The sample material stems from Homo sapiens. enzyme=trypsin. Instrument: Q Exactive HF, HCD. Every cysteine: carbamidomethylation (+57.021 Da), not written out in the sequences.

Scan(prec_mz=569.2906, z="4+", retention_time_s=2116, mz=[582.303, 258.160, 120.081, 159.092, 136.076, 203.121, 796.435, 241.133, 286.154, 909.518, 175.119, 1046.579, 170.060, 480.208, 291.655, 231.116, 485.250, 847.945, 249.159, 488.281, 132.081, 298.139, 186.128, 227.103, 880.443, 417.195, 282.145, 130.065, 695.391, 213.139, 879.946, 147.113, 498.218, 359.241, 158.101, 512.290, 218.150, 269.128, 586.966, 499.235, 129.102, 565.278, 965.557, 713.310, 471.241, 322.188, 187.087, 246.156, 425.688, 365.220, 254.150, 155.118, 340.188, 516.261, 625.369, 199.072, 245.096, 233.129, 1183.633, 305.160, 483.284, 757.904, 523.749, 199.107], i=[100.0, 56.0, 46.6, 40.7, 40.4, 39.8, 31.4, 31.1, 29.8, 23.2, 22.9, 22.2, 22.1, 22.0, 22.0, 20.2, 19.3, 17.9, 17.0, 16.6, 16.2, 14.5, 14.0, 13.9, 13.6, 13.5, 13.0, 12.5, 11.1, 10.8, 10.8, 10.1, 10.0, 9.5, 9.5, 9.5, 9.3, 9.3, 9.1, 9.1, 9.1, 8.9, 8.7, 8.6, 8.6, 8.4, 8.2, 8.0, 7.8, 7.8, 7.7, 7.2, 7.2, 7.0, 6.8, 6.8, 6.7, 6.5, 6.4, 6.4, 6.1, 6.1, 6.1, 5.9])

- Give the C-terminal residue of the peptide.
  R (arginine).

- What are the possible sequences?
  WVMVPM(+15.99)MSLHHLTIPYFR
Estimated confidence: 0.90
Also possible: WVMVPMM(+15.99)SLHHLTIPYFR 0.10
The fragments leave the site open.

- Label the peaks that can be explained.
  175.12 [y1], 322.19 [y2], 485.25 [y3], 582.30 [y4], 291.66 [y4^2], 695.39 [y5], 796.44 [y6], 909.52 [y7], 1046.58 [y8], 1183.63 [y9], 757.90 [y12^2], 879.95 [y14^2], 586.97 [y14^3], 286.15 [b2], 417.20 [b3], 516.26 [b4], 305.16 [y2-NH3], 565.28 [y4-NH3], 847.95 [y14-CH4SO^2], 258.16 [a2], 203.12 [int(VM-CO)], 231.12 [int(VM)], 245.10 [int(PM(+15.99))], 713.31 [int(PM(+15.99)MSLH)], 120.08 [imm(F)], 136.08 [imm(Y)], 159.09 [imm(W)], 880.44 [y14^2 M+1]

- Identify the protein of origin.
  Alpha-1-antichymotrypsin (SERPINA3, P01011), residues 238 to 255.